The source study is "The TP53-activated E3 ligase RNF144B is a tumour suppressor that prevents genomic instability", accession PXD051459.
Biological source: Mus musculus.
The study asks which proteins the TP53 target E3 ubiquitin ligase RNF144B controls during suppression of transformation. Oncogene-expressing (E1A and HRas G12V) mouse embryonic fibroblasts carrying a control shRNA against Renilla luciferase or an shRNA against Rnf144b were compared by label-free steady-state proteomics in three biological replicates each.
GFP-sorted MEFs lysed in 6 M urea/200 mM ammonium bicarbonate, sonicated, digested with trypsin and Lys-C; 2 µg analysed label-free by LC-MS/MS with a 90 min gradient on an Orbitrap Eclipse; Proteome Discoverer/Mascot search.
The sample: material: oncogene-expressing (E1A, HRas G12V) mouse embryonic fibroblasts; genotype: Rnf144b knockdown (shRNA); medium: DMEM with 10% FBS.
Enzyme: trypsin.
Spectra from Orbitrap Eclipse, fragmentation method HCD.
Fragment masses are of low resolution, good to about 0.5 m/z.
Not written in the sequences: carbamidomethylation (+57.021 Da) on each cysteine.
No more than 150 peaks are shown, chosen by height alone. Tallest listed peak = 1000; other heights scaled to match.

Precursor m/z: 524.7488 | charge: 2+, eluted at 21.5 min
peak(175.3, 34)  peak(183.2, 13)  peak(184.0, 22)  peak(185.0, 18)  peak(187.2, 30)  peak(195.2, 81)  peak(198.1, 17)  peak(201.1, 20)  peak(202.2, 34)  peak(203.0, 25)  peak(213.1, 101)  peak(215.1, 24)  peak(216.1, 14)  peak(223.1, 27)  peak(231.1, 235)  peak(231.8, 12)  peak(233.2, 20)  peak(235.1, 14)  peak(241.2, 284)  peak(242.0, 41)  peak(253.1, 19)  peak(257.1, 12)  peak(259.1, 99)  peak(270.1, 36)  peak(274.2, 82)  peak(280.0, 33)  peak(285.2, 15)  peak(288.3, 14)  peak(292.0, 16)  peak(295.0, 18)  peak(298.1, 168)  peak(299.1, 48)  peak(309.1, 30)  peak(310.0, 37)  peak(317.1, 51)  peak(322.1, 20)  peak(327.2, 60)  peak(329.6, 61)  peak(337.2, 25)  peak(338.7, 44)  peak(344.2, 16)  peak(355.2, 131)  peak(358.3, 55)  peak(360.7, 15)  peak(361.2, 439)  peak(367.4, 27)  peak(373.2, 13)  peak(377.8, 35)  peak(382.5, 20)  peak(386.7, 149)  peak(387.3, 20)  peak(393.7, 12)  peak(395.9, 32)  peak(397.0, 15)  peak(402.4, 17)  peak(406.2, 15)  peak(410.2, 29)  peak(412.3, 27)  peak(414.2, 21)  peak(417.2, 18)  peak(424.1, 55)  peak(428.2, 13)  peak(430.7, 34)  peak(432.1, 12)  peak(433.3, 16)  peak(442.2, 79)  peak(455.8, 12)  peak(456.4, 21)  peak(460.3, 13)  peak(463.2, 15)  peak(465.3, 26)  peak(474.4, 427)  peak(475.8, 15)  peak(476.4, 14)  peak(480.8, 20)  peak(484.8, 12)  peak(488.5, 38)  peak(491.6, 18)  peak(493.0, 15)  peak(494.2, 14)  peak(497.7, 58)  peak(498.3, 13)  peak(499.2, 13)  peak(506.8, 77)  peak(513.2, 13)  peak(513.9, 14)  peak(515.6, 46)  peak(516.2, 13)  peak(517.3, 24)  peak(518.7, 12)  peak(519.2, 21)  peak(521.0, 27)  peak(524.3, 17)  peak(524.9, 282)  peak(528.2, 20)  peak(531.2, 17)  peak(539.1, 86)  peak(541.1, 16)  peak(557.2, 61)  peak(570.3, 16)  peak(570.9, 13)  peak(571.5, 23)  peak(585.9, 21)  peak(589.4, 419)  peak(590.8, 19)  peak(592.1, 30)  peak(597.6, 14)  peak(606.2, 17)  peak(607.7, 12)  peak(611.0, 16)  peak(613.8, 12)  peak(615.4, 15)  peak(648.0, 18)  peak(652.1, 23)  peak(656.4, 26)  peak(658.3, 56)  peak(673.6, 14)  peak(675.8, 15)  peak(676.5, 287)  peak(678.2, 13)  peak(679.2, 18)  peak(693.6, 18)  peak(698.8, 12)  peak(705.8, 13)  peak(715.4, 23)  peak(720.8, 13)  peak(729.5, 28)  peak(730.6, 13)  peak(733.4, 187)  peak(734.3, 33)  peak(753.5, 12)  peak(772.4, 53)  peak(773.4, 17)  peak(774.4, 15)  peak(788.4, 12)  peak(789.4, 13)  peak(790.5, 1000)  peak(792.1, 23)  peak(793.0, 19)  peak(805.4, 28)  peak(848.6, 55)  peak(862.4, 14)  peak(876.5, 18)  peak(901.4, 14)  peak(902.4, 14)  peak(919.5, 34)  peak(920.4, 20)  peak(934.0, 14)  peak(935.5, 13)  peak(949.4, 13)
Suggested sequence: EEGGSDLSVR
P(correct): 99%
Modified residues: none
Formula: C41H69N13O19
Monoisotopic mass: 1047.4833 Da
Intensity explained: 55%
Bond coverage: 9 of 9
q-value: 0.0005
Protein match: G1/S-specific cyclin-E1 (Ccne1, Q61457)
Order taken from the database: none
Identified fragments:
mz,ion
175.3,y1 +R
274.2,y2 +V
361.2,y3 +S
474.4,y4 +L
589.4,y5 +D
676.5,y6 +S
733.4,y7 +G
790.5,y8 +G
919.5,y9 +E
259.1,b2 +EE
456.4,y4-H2O
715.4,y7-H2O
386.7,y8-H2O 2+
241.2,b2-H2O
298.1,b3-H2O
355.2,b4-H2O
442.2,b5-H2O
557.2,b6-H2O
231.1,a2
734.3,y7 isotope
920.4,y9 isotope